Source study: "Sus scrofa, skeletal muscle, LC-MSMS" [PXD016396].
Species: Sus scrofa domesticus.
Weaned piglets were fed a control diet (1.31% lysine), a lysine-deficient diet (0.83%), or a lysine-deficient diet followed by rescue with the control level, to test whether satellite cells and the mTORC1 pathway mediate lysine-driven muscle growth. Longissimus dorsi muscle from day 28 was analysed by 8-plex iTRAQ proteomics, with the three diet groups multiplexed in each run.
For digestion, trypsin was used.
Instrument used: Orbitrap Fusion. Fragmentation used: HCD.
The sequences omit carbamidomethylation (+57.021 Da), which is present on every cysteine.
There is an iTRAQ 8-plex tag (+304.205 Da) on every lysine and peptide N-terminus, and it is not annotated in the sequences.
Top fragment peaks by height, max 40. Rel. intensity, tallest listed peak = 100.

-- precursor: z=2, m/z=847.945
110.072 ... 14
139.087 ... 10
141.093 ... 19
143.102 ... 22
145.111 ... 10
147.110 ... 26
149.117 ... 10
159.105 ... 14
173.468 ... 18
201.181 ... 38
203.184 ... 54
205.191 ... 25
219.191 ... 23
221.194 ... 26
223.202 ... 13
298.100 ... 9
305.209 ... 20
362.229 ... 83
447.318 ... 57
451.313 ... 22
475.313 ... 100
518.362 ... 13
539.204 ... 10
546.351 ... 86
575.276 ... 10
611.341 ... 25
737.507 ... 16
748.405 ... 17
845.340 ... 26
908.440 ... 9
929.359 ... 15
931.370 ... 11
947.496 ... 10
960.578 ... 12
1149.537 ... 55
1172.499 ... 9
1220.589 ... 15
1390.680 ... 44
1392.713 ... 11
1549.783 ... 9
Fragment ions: 451.313 = y1, 611.341 = y2, 748.405 = y3, 908.440 = y4, 1149.537 = y7, 575.276 = y7++, 1220.589 = y8, 362.229 = b1, 475.313 = b2, 546.351 = b3, 947.496 = b7, 447.318 = a2, 518.362 = a3, 110.072 = imm(H), 305.209 = whole tag
Rank 1: GLAPGSCHCK, probability 0.99
Formula: C57[13C]14H119N21[15N]2O20S2 | Share of listed intensity explained: 53% | Backbone bonds with an ion: 7 of 9 | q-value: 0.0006 | Measured neutral mass: 1693.875 Da